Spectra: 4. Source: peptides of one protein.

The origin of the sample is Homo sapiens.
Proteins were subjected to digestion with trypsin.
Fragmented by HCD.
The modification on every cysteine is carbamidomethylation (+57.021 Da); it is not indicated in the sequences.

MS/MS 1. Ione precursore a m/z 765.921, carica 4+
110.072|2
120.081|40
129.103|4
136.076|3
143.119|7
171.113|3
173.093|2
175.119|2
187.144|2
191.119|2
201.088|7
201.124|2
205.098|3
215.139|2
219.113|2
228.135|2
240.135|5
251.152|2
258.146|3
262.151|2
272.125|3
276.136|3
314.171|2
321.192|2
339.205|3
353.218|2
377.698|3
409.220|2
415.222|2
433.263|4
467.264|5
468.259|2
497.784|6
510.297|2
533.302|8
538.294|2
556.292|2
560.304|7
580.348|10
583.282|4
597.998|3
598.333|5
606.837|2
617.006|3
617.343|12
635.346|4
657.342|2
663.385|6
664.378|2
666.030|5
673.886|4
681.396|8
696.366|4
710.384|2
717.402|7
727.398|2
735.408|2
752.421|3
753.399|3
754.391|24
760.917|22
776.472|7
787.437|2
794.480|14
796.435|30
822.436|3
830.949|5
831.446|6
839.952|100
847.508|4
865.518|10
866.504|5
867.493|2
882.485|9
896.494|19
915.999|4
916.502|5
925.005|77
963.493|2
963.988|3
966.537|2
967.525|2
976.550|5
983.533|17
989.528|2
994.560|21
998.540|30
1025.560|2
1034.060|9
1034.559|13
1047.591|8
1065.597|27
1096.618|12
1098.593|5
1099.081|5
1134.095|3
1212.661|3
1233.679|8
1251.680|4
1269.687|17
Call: [-17.0265]-QKVQLTIAEAFGISASSLHLTKPTFFSR (99%)
Assignments: 175.12 -> y1 | 262.15 -> y2 | 409.22 -> y3 | 556.29 -> y4 | 657.34 -> y5 | 754.39 -> y6 | 377.70 -> y6²⁺ | 882.49 -> y7 | 983.53 -> y8 | 1096.62 -> y9 | 1233.68 -> y10 | 617.34 -> y10²⁺ | 673.89 -> y11²⁺ | 717.40 -> y12²⁺ | 760.92 -> y13²⁺ | 796.44 -> y14²⁺ | 839.95 -> y15²⁺ | 560.30 -> y15³⁺ | 896.49 -> y16²⁺ | 598.00 -> y16³⁺ | 925.01 -> y17²⁺ | 617.01 -> y17³⁺ | 998.54 -> y18²⁺ | 666.03 -> y18³⁺ | 1034.06 -> y19²⁺ | 1134.10 -> y21²⁺ | 240.14 -> b2 | 339.21 -> b3 | 467.26 -> b4 | 580.35 -> b5 | 681.40 -> b6 | 794.48 -> b7 | 865.52 -> b8 | 433.26 -> b8²⁺ | 994.56 -> b9 | 497.78 -> b9²⁺ | 1065.60 -> b10 | 533.30 -> b10²⁺ | 1212.66 -> b11 | 606.84 -> b11²⁺ | 1269.69 -> b12 | 635.35 -> b12²⁺ | 735.41 -> b14²⁺ | 787.44 -> y14-H2O²⁺ | 830.95 -> y15-H2O²⁺ | 831.45 -> y15-NH3²⁺ | 916.00 -> y17-H2O²⁺ | 989.53 -> y18-H2O²⁺ | 321.19 -> b3-H2O | 663.39 -> b6-H2O | 776.47 -> b7-H2O | 847.51 -> b8-H2O | 976.55 -> b9-H2O | 1047.59 -> b10-H2O | 1251.68 -> b12-H2O | 143.12 -> GI-CO internal | 171.11 -> GI internal | 173.09 -> AE-CO internal | 187.14 -> LT-CO internal | 191.12 -> AF-CO internal | 201.09 -> AE internal | 201.12 -> IS internal | 205.10 -> FG internal | 215.14 -> LT internal | 219.11 -> AF internal | 228.14 -> VQ internal | 251.15 -> LH internal | 258.15 -> GIS internal | 272.13 -> AEA internal | 276.14 -> AFG internal | 314.17 -> IAE internal | 415.22 -> TIAE internal | 110.07 -> imm. H | 120.08 -> imm. F | 598.33 -> y16³⁺ iso1 | 916.50 -> y17-H2O²⁺ iso1 | 1034.56 -> y19²⁺ iso1

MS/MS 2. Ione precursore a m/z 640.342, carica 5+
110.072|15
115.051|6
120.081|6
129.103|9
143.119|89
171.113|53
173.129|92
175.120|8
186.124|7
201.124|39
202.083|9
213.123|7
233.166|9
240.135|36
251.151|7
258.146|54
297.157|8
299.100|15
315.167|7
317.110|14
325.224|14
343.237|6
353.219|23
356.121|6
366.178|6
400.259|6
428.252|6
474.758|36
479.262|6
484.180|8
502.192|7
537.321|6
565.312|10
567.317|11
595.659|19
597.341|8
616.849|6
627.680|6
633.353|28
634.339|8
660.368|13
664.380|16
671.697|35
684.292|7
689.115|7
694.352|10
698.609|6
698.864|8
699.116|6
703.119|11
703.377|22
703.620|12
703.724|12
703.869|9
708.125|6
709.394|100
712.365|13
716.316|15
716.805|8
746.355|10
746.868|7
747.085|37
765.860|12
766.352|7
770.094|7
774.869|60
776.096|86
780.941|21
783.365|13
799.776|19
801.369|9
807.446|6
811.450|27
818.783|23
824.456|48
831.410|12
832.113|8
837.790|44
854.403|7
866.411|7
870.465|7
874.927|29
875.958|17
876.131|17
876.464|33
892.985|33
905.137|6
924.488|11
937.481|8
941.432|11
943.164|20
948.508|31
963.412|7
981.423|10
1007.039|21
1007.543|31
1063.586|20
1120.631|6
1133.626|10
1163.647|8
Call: GLSLGGSDGGASILDLHSGALSVGKHFVNLYR (99%)
Assignments: 175.12 -> y1 | 565.31 -> y4 | 664.38 -> y5 | 811.45 -> y6 | 948.51 -> y7 | 474.76 -> y7²⁺ | 1133.63 -> y9 | 567.32 -> y9²⁺ | 616.85 -> y10²⁺ | 660.37 -> y11²⁺ | 780.94 -> y14²⁺ | 824.46 -> y15²⁺ | 892.99 -> y16²⁺ | 595.66 -> y16³⁺ | 633.35 -> y17³⁺ | 1007.04 -> y18²⁺ | 671.70 -> y18³⁺ | 1063.59 -> y19²⁺ | 709.39 -> y19³⁺ | 747.09 -> y20³⁺ | 1163.65 -> y21²⁺ | 776.10 -> y21³⁺ | 799.78 -> y22³⁺ | 818.78 -> y23³⁺ | 837.79 -> y24³⁺ | 876.13 -> y25³⁺ | 905.14 -> y26³⁺ | 943.16 -> y28³⁺ | 171.11 -> b2 | 258.15 -> b3 | 428.25 -> b5 | 801.37 -> b10 | 240.14 -> b3-H2O | 353.22 -> b4-H2O | 783.37 -> b10-H2O | 854.40 -> b11-H2O | 941.43 -> b12-H2O | 143.12 -> a2 | 400.26 -> a5 | 115.05 -> GG internal | 173.13 -> LS-CO internal | 186.12 -> GK internal | 201.12 -> LS internal | 202.08 -> GGS internal | 251.15 -> LH internal | 315.17 -> SLGG internal | 317.11 -> GGSD internal | 366.18 -> DLH internal | 479.26 -> LDLH internal | 110.07 -> imm. H | 120.08 -> imm. F | 876.46 -> y25³⁺ iso1 | 1007.54 -> y18²⁺ iso1

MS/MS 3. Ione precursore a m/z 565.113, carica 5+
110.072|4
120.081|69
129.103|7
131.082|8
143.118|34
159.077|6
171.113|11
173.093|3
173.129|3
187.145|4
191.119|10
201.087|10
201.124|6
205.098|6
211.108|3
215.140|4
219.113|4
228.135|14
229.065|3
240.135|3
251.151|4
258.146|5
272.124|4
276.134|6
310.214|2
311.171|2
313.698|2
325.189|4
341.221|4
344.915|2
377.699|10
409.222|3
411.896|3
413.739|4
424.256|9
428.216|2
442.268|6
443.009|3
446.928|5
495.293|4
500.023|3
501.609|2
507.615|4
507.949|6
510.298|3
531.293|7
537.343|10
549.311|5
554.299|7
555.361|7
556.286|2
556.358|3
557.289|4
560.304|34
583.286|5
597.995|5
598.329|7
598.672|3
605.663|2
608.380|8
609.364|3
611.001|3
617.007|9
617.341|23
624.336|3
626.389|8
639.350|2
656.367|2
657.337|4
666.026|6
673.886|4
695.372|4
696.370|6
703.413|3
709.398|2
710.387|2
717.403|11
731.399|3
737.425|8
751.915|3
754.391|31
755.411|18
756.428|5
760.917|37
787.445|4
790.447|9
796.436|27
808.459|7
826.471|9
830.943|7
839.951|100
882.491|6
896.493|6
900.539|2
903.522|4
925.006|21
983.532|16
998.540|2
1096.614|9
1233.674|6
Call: VQLTIAEAFGISASSLHLTKPTFFSR (99%)
Assignments: 409.22 -> y3 | 556.29 -> y4 | 657.34 -> y5 | 754.39 -> y6 | 377.70 -> y6²⁺ | 882.49 -> y7 | 983.53 -> y8 | 1096.61 -> y9 | 1233.67 -> y10 | 617.34 -> y10²⁺ | 411.90 -> y10³⁺ | 673.89 -> y11²⁺ | 717.40 -> y12²⁺ | 760.92 -> y13²⁺ | 507.62 -> y13³⁺ | 796.44 -> y14²⁺ | 531.29 -> y14³⁺ | 839.95 -> y15²⁺ | 560.30 -> y15³⁺ | 896.49 -> y16²⁺ | 598.00 -> y16³⁺ | 925.01 -> y17²⁺ | 617.01 -> y17³⁺ | 998.54 -> y18²⁺ | 666.03 -> y18³⁺ | 228.14 -> b2 | 341.22 -> b3 | 442.27 -> b4 | 626.39 -> b6 | 826.47 -> b8 | 751.92 -> y13-H2O²⁺ | 830.94 -> y15-H2O²⁺ | 211.11 -> b2-NH3 | 424.26 -> b4-H2O | 537.34 -> b5-H2O | 608.38 -> b6-H2O | 609.36 -> b6-NH3 | 737.43 -> b7-H2O | 808.46 -> b8-H2O | 131.08 -> SA-CO internal | 143.12 -> GI-CO internal | 159.08 -> SA internal | 171.11 -> GI internal | 173.09 -> AE-CO internal | 173.13 -> IS-CO internal | 187.15 -> LT-CO internal | 191.12 -> AF-CO internal | 201.09 -> AE internal | 201.12 -> IS internal | 205.10 -> FG internal | 215.14 -> LT internal | 219.11 -> AF internal | 240.14 -> GIS-H2O internal | 251.15 -> LH internal | 258.15 -> GIS internal | 272.12 -> AEA internal | 276.13 -> AFG internal | 110.07 -> imm. H | 120.08 -> imm. F | 507.95 -> y13³⁺ iso1 | 598.33 -> y16³⁺ iso1

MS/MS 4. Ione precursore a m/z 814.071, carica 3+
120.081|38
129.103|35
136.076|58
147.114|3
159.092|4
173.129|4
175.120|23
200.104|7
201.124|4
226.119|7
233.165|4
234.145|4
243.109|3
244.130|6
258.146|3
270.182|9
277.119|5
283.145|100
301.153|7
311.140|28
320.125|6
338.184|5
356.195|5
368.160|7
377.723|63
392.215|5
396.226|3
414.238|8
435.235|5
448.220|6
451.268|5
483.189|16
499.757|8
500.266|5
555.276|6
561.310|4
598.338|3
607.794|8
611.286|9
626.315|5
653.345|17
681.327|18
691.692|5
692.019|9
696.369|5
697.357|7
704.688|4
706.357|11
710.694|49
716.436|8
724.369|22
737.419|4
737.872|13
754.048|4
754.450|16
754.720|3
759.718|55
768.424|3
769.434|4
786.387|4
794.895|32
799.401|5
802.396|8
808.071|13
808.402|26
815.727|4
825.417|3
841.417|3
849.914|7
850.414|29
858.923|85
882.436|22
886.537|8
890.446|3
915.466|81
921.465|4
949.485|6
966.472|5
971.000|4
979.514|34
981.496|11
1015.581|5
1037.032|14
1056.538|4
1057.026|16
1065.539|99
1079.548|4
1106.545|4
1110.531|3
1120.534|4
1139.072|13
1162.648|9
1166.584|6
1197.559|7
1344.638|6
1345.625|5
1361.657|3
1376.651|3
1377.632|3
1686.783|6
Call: YFGDKIQNIFSEEDFRLYR (99%)
Assignments: 175.12 -> y1 | 338.18 -> y2 | 451.27 -> y3 | 377.72 -> y5²⁺ | 435.24 -> y6²⁺ | 499.76 -> y7²⁺ | 607.79 -> y9²⁺ | 1361.66 -> y10 | 681.33 -> y10²⁺ | 737.87 -> y11²⁺ | 794.90 -> y12²⁺ | 858.92 -> y13²⁺ | 915.47 -> y14²⁺ | 979.51 -> y15²⁺ | 1037.03 -> y16²⁺ | 691.69 -> y16³⁺ | 1065.54 -> y17²⁺ | 710.69 -> y17³⁺ | 1139.07 -> y18²⁺ | 759.72 -> y18³⁺ | 311.14 -> b2 | 368.16 -> b3 | 483.19 -> b4 | 611.29 -> b5 | 724.37 -> b6 | 966.47 -> b8 | 1079.55 -> b9 | 1686.78 -> b14 | 1110.53 -> y8-NH3 | 555.28 -> y8-H2O²⁺ | 1197.56 -> y9-NH3 | 1344.64 -> y10-NH3 | 849.91 -> y13-H2O²⁺ | 850.41 -> y13-NH3²⁺ | 971.00 -> y15-NH3²⁺ | 1056.54 -> y17-H2O²⁺ | 1057.03 -> y17-NH3²⁺ | 706.36 -> b6-H2O | 283.15 -> a2 | 696.37 -> a6 | 808.07 -> prec-H2O³⁺ | 808.40 -> prec-NH3³⁺ | 243.11 -> QN internal | 244.13 -> DK internal | 301.15 -> GDK internal | 320.13 -> FGD internal | 356.20 -> IQN internal | 414.24 -> GDKI internal | 448.22 -> FGDK internal | 120.08 -> imm. F | 136.08 -> imm. Y

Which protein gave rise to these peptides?
2-oxoglutarate and iron-dependent oxygenase domain-containing protein 3 (OGFOD3, Q6PK18).

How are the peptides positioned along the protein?
GLSLGGSDGGASILDLHSGALSVGKHFVNLYR (132-163), YFGDKIQNIFSEEDFRLYR (164-182), QKVQLTIAEAFGISASSLHLTKPTFFSR (186-213), VQLTIAEAFGISASSLHLTKPTFFSR (188-213).

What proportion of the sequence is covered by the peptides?
The peptides cover 79 of the 319 residues, i.e. 25%.